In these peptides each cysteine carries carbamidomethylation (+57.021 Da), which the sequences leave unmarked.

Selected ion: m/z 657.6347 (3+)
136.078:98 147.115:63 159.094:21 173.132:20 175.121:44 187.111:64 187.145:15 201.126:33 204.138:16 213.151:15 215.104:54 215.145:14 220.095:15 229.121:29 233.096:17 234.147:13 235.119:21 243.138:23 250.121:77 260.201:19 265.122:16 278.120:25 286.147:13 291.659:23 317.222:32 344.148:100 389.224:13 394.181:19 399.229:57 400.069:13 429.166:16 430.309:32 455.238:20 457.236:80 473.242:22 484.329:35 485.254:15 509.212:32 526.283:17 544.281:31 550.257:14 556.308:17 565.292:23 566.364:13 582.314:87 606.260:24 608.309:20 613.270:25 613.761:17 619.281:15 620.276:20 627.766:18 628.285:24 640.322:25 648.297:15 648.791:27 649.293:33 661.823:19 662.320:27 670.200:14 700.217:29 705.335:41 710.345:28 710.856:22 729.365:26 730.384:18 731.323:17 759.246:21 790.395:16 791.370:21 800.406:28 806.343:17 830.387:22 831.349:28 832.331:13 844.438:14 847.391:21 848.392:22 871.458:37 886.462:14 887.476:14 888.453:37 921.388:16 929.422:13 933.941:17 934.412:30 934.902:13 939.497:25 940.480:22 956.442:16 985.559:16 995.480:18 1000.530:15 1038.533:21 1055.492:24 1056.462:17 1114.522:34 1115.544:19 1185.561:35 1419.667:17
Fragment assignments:
y1 175.121
y3 485.254
y4 582.314
y4^2+ 291.659
y5 729.365
y6 800.406
y7 871.458
y9 1114.522
y10 1185.561
y11^2+ 661.823
y12 1419.667
y12^2+ 710.345
y14^2+ 847.391
b7^2+ 429.166
a2 250.121
Imm-Y 136.078
y11^2+ 13C 662.320
Likeliest peptide: NYNCPHANEAAFPFYR (99%)
Mods: only the fixed ones; Calculated monoisotopic mass: 1969.8530 Da; Intensity explained: 24%; Cleavages seen: 11 of 15; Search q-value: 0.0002; Taxon: Homo sapiens; Termini: one end was not made by the enzyme; Order taken from the database: N1-Y2, N3-C4, N8-E9, F14-Y15

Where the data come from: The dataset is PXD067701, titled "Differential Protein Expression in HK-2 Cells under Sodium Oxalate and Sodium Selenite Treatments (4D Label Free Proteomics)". Sampled organism(s): Homo sapiens. The proteins had been digested by trypsin. The measurements used Q Exactive as the mass spectrometer and HCD for fragmentation.